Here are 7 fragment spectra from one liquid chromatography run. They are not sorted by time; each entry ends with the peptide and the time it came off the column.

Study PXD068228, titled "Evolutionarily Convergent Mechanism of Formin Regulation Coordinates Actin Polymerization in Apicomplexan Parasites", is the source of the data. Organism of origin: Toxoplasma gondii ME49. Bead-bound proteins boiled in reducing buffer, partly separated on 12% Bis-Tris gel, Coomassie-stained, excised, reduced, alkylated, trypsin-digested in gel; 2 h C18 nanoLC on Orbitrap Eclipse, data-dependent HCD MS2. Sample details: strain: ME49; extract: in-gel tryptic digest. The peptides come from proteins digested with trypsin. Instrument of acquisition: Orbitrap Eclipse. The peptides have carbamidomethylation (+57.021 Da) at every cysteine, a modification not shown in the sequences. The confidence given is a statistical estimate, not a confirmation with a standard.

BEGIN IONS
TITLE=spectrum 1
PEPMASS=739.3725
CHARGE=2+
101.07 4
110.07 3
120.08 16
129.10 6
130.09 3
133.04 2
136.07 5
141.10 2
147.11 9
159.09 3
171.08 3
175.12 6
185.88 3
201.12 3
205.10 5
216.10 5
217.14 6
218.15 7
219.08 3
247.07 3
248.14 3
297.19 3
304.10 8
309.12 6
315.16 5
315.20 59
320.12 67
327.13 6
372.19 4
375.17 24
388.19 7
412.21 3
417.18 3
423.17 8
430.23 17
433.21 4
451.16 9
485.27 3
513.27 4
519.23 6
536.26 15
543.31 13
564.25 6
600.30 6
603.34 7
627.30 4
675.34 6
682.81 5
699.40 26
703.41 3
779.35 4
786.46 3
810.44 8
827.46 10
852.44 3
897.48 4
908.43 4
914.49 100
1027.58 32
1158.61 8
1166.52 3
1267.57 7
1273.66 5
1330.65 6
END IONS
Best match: FGDMISQGVIDPAK
Estimated probability: 99%
Interpreted peaks: 147.11 is y1, 218.15 is y2, 315.20 is y3, 430.23 is y4, 543.31 is y5, 699.40 is y7, 827.46 is y8, 914.49 is y9, 1027.58 is y10, 1158.61 is y11, 1330.65 is y13, 205.10 is b2, 320.12 is b3, 451.16 is b4, 564.25 is b5, 129.10 is y1-H2O, 130.09 is y1-NH3, 201.12 is y2-NH3, 297.19 is y3-H2O, 810.44 is y8-NH3, 423.17 is a4, 536.26 is a5, 216.10 is internal SQ, 219.08 is internal DM-CO, 247.07 is internal DM, 304.10 is internal GDM, 372.19 is internal SQGV, 417.18 is internal GDMI, 101.07 is immonium Q, 120.08 is immonium F
RT: 72.1 min

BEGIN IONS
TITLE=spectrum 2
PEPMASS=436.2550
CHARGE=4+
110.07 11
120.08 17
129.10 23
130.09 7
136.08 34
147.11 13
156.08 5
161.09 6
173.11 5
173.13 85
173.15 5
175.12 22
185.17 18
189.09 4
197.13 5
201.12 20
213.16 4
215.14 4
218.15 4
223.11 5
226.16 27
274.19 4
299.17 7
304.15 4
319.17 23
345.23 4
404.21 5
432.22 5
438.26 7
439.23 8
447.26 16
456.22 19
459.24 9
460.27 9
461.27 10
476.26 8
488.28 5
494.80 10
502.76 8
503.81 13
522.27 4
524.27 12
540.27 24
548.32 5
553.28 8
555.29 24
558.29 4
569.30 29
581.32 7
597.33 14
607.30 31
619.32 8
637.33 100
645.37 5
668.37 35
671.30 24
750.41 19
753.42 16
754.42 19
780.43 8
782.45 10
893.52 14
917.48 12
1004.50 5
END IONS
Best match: VLSRPDVPKLPTTYR
Estimated probability: 99%
Interpreted peaks: 175.12 is y1, 439.23 is y3, 540.27 is y4, 637.33 is y5, 319.17 is y5++, 750.41 is y6, 488.28 is y8++, 548.32 is y14+++, 213.16 is b2, 668.37 is b6, 522.27 is y4-H2O, 619.32 is y5-H2O, 185.17 is a2, 456.22 is internal SRPD, 136.08 is immonium Y
RT: 54.0 min

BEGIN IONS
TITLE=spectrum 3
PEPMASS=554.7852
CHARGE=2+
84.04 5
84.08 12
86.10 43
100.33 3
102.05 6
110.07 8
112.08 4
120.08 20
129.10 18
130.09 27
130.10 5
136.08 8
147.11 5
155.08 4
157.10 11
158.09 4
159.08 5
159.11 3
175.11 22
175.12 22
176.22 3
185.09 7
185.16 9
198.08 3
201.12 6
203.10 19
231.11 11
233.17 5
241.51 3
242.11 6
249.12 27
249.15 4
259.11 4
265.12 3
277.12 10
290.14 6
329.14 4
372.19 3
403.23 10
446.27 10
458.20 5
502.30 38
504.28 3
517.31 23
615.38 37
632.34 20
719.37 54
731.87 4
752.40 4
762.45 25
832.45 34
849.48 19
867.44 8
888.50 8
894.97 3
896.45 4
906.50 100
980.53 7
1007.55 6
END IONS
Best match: EFLSDASALR
Estimated probability: 99%
Interpreted peaks: 175.12 is y1, 446.27 is y4, 517.31 is y5, 632.34 is y6, 719.37 is y7, 832.45 is y8, 277.12 is b2, 158.09 is y1-NH3, 259.11 is b2-H2O, 102.05 is a1, 249.12 is a2, 84.04 is immonium E-H2O, 86.10 is immonium L/I, 120.08 is immonium F
RT: 58.5 min

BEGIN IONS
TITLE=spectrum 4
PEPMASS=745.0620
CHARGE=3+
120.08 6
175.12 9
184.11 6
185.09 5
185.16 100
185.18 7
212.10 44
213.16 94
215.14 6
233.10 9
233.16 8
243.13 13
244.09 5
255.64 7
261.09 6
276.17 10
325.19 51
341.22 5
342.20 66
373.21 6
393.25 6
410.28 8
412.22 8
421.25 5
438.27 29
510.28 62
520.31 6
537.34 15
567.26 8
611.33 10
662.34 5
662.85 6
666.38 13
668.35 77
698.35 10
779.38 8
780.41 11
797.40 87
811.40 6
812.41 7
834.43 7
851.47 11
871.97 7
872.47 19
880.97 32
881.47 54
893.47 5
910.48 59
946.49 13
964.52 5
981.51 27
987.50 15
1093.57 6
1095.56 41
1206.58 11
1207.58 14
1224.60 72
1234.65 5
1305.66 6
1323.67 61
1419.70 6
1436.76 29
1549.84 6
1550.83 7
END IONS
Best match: VLEMPNLLVENALEGTPHTR
Estimated probability: 99%
Interpreted peaks: 175.12 is y1, 276.17 is y2, 510.28 is y4, 255.64 is y4++, 611.33 is y5, 668.35 is y6, 797.40 is y7, 910.48 is y8, 981.51 is y9, 1095.56 is y10, 1224.60 is y11, 1323.67 is y12, 662.34 is y12++, 1549.84 is y14, 880.97 is y16++, 946.49 is y17++, 213.16 is b2, 342.20 is b3, 779.38 is y7-H2O, 1206.58 is y11-H2O, 1207.58 is y11-NH3, 1305.66 is y12-H2O, 871.97 is y16-H2O++, 872.47 is y16-NH3++, 1234.65 is b11-H2O, 185.16 is a2, 184.11 is internal PN-CO, 212.10 is internal PN, 215.14 is internal LE-CO, 233.10 is internal EM-CO, 243.13 is internal LE, 244.09 is internal EN, 261.09 is internal EM, 325.19 is internal PNL, 341.22 is internal NLL, 438.27 is internal PNLL, 537.34 is internal PNLLV, 666.38 is internal PNLLVE, 662.85 is y12++ 13C, 881.47 is y16++ 13C, 1550.83 is y14 13C
RT: 93.3 min

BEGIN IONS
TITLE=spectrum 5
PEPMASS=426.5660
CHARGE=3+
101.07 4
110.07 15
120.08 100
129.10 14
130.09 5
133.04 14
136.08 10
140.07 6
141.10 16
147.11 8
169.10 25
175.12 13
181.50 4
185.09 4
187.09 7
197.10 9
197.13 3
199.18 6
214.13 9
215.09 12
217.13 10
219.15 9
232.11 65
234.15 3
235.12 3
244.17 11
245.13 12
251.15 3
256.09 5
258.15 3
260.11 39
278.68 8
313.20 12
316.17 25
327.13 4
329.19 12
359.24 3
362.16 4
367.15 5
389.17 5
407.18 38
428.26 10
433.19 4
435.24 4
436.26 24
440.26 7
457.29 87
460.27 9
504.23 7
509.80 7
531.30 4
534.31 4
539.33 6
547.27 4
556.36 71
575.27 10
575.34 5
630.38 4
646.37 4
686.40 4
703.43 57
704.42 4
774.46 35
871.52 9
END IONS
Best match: CVFPAFVGRPK
Estimated probability: 99%
Interpreted peaks: 147.11 is y1, 244.17 is y2, 457.29 is y4, 556.36 is y5, 278.68 is y5++, 703.43 is y6, 774.46 is y7, 871.52 is y8, 436.26 is y8++, 509.80 is y9++, 260.11 is b2, 407.18 is b3, 504.23 is b4, 575.27 is b5, 129.10 is y1-H2O, 130.09 is y1-NH3, 440.26 is y4-NH3, 539.33 is y5-NH3, 686.40 is y6-NH3, 389.17 is b3-H2O, 133.04 is a1, 232.11 is a2, 547.27 is a5, 141.10 is internal PA-CO, 169.10 is internal PA, 214.13 is internal GR, 217.13 is internal FP-CO, 245.13 is internal FP, 313.20 is internal VGR, 316.17 is internal FPA, 460.27 is internal FVGR, 120.08 is immonium F
RT: 56.4 min

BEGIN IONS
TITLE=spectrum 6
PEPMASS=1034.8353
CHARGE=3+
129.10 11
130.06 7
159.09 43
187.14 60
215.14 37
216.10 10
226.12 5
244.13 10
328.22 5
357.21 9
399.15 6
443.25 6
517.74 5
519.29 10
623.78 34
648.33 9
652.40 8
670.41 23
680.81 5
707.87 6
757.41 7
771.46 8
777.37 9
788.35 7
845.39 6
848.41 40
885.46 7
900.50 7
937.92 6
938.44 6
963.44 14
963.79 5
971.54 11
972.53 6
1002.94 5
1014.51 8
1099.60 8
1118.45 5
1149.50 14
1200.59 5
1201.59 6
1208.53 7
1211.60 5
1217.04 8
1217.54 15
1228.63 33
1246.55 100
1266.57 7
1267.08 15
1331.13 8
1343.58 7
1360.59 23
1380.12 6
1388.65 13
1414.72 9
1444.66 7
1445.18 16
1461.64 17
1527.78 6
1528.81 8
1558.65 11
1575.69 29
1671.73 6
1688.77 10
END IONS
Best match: TILDKVTEAQEWLNTNPDADAEETRDK
Estimated probability: 99%
Interpreted peaks: 519.29 is y4, 648.33 is y5, 777.37 is y6, 848.41 is y7, 963.44 is y8, 517.74 is y9++, 1149.50 is y10, 1246.55 is y11, 623.78 is y11++, 1360.59 is y12, 680.81 is y12++, 1461.64 is y13, 1575.69 is y14, 788.35 is y14++, 1688.77 is y15, 937.92 is y16++, 1217.04 is y21++, 1266.57 is y22++, 1444.66 is y25++, 215.14 is b2, 328.22 is b3, 443.25 is b4, 670.41 is b6, 771.46 is b7, 900.50 is b8, 971.54 is b9, 1099.60 is b10, 1228.63 is b11, 1414.72 is b12, 707.87 is b12++, 1527.78 is b13, 129.10 is y1-H2O, 244.13 is y2-H2O, 1343.58 is y12-NH3, 1558.65 is y14-NH3, 1671.73 is y15-NH3, 1208.53 is y21-NH3++, 652.40 is b6-H2O, 1211.60 is b11-NH3, 187.14 is a2, 216.10 is internal NT, 357.21 is internal LDK, 399.15 is internal PDAD, 159.09 is immonium W, 1217.54 is y21++ 13C, 1267.08 is y22++ 13C
RT: 84.0 min

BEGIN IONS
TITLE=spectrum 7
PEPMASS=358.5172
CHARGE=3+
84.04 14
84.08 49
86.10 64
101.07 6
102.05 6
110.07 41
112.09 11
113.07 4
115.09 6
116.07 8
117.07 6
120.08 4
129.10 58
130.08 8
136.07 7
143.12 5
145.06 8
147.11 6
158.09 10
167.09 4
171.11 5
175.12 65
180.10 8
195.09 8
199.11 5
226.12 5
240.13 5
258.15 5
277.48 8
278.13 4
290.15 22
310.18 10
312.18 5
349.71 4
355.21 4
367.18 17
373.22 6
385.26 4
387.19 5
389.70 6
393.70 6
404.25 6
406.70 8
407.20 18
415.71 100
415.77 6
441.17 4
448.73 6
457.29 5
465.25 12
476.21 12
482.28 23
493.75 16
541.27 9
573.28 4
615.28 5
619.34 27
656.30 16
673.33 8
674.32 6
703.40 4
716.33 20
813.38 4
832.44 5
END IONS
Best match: SGVPTRGEDR
Estimated probability: 99%
Interpreted peaks: 175.12 is y1, 290.15 is y2, 476.21 is y4, 367.18 is y6++, 415.71 is y7++, 277.48 is y7+++, 465.25 is y8++, 493.75 is y9++, 145.06 is b2, 158.09 is y1-NH3, 615.28 is y5-NH3, 716.33 is y6-NH3, 813.38 is y7-NH3, 406.70 is y7-H2O++, 407.20 is y7-NH3++, 226.12 is b3-H2O, 117.07 is a2, 355.21 is internal PTR, 541.27 is internal PTRGE, 656.30 is internal PTRGED, 84.04 is immonium E-H2O, 102.05 is immonium E, 112.09 is immonium R-NH3
RT: 11.1 min